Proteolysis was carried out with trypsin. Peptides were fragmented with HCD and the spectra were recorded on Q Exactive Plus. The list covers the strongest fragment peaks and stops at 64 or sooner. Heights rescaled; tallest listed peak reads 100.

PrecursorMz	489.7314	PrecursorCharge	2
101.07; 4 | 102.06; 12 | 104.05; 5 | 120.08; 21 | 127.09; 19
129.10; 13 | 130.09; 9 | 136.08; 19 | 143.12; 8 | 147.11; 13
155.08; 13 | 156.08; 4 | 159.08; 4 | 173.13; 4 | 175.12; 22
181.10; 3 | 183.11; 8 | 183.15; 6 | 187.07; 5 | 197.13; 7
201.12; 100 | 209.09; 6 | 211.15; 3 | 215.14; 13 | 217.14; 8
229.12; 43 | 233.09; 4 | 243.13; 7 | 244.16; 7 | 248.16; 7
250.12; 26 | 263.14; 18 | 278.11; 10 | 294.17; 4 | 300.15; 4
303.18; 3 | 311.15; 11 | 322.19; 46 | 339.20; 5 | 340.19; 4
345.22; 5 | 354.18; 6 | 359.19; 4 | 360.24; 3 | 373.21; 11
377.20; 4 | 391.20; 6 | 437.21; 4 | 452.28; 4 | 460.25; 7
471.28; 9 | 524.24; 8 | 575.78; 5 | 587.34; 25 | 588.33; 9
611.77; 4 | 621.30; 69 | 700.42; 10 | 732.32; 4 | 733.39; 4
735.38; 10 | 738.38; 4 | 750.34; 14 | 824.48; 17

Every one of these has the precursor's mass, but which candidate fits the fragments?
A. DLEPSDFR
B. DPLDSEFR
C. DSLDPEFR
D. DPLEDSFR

Answer: A
Matched b and y ion counts: 8 for A, 2 for B, 2 for C and 3 for D.

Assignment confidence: very strong
Labelled peaks:
m/z 102.06: Imm-E
m/z 120.08: Imm-F
m/z 175.12: y1+
m/z 201.12: a2+
m/z 215.14: int LE-CO
m/z 229.12: b2+
m/z 243.13: int LE
m/z 311.15: y5++
m/z 322.19: y2+
m/z 340.19: int LEP
m/z 437.21: y3+
m/z 524.24: y4+
m/z 621.30: y5+
m/z 732.32: y6-H2O+
m/z 750.34: y6+